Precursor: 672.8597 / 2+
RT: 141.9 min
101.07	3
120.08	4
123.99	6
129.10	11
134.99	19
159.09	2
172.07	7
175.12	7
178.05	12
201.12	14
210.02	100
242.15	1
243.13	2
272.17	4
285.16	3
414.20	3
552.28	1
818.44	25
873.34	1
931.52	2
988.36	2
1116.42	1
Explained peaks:
ion	m/z
y8	818.44
y1-H2O	129.10
b2	172.07
b4	414.20
b3	285.16
y9	931.52
Proposed peptide: GNLEIPLGSGPYK
Estimated probability: 90%
Modified residues: none
Calculated mass: 1343.7085 Da
Intensity explained: 22%
Protein: Microcin C transporter-periplasmic binding protein (yejA, Q88FF0)
Organism: Pseudomonas putida
Measured neutral mass: 1343.705 Da

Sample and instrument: Sample from Pseudomonas putida KT2440. Digestion protease: trypsin. These spectra were measured on LTQ Orbitrap XL.